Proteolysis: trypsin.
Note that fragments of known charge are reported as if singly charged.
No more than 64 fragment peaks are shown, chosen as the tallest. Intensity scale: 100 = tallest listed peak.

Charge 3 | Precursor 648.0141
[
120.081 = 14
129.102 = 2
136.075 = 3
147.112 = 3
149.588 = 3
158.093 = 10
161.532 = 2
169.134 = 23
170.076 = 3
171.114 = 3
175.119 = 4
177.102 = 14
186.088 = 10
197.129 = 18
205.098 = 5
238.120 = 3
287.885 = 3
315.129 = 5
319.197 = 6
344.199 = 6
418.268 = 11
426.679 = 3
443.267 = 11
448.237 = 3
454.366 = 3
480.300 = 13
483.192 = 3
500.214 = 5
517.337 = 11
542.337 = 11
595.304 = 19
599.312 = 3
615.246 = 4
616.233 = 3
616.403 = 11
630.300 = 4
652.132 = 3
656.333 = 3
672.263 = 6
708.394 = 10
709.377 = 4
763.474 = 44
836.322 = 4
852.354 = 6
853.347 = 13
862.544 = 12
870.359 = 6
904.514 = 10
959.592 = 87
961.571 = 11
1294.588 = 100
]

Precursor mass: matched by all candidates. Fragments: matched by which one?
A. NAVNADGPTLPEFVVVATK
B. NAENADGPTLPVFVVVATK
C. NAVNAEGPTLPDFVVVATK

Choice B, NAENADGPTLPVFVVVATK. Count of matched b and y ions: 7 for A, 15 for B and 7 for C.

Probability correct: 99%
Fragment annotation:
147.112	y1+
319.197	y3+
418.268	y4+
517.337	y5+
616.403	y6+
763.474	y7+
862.544	y8+
959.592	y9+
480.300	y9++
186.088	b2+
315.129	b3+
500.214	b5+
615.246	b6+
672.263	b7+
870.359	b9+
129.102	y1-H2O+
483.192	b5-NH3+
852.354	b9-H2O+
853.347	b9-NH3+
158.093	a2+
169.134	internal PV-CO
171.114	internal VA
197.129	internal PV
344.199	internal PVF
443.267	internal PVFV
542.337	internal PVFVV
120.081	F immonium